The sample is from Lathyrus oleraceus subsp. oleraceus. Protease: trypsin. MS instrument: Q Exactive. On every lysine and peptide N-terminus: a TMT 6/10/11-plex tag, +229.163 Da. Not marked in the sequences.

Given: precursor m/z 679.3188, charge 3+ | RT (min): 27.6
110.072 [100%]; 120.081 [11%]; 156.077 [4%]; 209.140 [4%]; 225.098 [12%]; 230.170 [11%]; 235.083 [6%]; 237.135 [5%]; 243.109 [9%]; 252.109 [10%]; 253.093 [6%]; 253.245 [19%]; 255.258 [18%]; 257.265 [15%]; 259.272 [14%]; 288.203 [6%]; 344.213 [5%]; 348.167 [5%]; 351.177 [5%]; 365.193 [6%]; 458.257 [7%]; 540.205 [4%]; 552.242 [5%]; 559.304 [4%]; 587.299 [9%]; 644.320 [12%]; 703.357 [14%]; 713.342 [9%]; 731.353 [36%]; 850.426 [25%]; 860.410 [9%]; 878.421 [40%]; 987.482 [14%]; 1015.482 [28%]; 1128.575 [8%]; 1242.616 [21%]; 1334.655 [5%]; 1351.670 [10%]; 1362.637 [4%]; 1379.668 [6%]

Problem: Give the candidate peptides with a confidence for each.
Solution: NNEGSFHLNHVEADHS, probability 0.99

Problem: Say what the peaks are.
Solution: 243.109 is y2 | 344.213 is b1 | 458.257 is b2 | 587.299 is b3 | 644.320 is b4 | 731.353 is b5 | 878.421 is b6 | 1015.482 is b7 | 1242.616 is b9 | 1379.668 is b10 | 225.098 is y2-H2O | 540.205 is y5-H2O | 713.342 is b5-H2O | 860.410 is b6-H2O | 1362.637 is b10-NH3 | 559.304 is a3 | 703.357 is a5 | 850.426 is a6 | 987.482 is a7 | 1351.670 is a10 | 209.140 is HV-CO internal | 237.135 is HV internal | 252.109 is NH internal | 253.093 is DH internal | 351.177 is NHV internal | 365.193 is HLN internal | 110.072 is imm H | 120.081 is imm F | 230.170 is whole tag

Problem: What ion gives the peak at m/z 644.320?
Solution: The peak at m/z 644.320 is assigned to b4, which represents the first 4 residues (NNEG), charge 1+.

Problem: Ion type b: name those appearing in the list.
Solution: b1, b2, b3, b4, b5, b6, b7, b9 and b10.